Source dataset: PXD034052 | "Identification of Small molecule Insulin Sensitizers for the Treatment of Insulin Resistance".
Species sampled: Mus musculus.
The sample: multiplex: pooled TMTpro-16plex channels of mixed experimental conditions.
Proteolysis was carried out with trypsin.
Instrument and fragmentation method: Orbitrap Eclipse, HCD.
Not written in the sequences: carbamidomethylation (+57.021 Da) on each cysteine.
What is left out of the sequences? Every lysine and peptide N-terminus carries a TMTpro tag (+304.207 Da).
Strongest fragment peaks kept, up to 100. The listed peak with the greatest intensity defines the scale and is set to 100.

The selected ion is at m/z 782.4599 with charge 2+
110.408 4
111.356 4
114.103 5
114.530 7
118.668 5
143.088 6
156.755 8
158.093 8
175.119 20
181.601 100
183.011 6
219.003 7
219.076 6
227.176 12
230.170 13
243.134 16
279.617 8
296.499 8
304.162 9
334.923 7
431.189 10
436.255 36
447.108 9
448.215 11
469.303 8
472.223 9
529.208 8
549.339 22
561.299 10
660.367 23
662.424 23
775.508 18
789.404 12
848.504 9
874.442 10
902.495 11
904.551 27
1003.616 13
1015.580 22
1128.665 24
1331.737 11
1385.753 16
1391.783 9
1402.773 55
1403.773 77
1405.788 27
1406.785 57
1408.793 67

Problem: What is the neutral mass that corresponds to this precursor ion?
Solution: The expression (m/z − 1.00728) × 2 evaluates to 1562.905 Da.

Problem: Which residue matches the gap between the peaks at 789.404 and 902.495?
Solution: The spacing of 113.091 matches leucine or isoleucine (L/I), whose residue mass is 113.084.

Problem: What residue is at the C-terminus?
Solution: R, that is, arginine.

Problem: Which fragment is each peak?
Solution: y1-NH3 (158.093), y1 (175.119), y2 (304.162), y4-NH3 (431.189), b1 (436.255), y4 (448.215), int(LLLE) (469.303), b2 (549.339), y5 (561.299), y6 (660.367), b3 (662.424), b4 (775.508), y7 (789.404), y8 (902.495), b5 (904.551), b6 (1003.616), y9 (1015.580), y10 (1128.665)

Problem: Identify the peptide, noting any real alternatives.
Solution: MLLLEVISGER
P(correct): 99%

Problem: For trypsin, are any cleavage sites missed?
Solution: There are none.

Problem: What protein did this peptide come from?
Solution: Alpha-actinin-1 (Actn1, Q7TPR4), residues 66 to 76 (other genes whose proteins hold it: 3).